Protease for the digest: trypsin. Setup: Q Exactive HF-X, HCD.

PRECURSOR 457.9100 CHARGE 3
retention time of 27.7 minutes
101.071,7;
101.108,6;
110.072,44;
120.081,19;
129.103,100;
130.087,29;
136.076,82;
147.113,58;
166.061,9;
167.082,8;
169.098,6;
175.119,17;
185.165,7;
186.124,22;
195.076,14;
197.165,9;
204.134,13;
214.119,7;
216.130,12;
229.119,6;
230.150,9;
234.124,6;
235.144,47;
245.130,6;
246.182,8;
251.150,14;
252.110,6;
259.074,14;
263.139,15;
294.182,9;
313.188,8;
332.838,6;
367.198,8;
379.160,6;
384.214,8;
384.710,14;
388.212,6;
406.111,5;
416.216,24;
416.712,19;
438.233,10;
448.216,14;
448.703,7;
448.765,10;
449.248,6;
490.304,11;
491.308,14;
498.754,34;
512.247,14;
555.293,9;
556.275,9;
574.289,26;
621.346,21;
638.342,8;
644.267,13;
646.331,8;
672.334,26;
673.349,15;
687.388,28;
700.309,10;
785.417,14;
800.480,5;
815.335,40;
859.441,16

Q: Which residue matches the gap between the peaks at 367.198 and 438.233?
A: The step is 71.035; alanine (A) has residue mass 71.037 and matches it.

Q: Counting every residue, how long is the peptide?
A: Number of residues: 12.

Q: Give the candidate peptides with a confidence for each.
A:
1) YVIHNVAHAYGK	0.99

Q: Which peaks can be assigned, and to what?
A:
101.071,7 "?";
101.108,6 "imm(K)";
110.072,44 "imm(H)";
120.081,19 "?";
129.103,100 "y1-H2O";
130.087,29 "y1-NH3";
136.076,82 "imm(Y)";
147.113,58 "y1";
166.061,9 "?";
167.082,8 "?";
169.098,6 "?";
175.119,17 "?";
185.165,7 "?";
186.124,22 "y2-H2O";
195.076,14 "?";
197.165,9 "?";
204.134,13 "y2";
214.119,7 "?";
216.130,12 "?";
229.119,6 "?";
230.150,9 "?";
234.124,6 "?";
235.144,47 "a2";
245.130,6 "b2-H2O";
246.182,8 "?";
251.150,14 "?";
252.110,6 "?";
259.074,14 "?";
263.139,15 "b2";
294.182,9 "?";
313.188,8 "?";
332.838,6 "y9+++";
367.198,8 "y3";
379.160,6 "?";
384.214,8 "?";
384.710,14 "?";
388.212,6 "?";
406.111,5 "?";
416.216,24 "?";
416.712,19 "?";
438.233,10 "y4";
448.216,14 "?";
448.703,7 "?";
448.765,10 "?";
449.248,6 "?";
490.304,11 "?";
491.308,14 "?";
498.754,34 "y9++";
512.247,14 "?";
555.293,9 "y10++";
556.275,9 "?";
574.289,26 "?";
621.346,21 "?";
638.342,8 "?";
644.267,13 "?";
646.331,8 "y6";
672.334,26 "?";
673.349,15 "?";
687.388,28 "?";
700.309,10 "?";
785.417,14 "?";
800.480,5 "?";
815.335,40 "?";
859.441,16 "y8"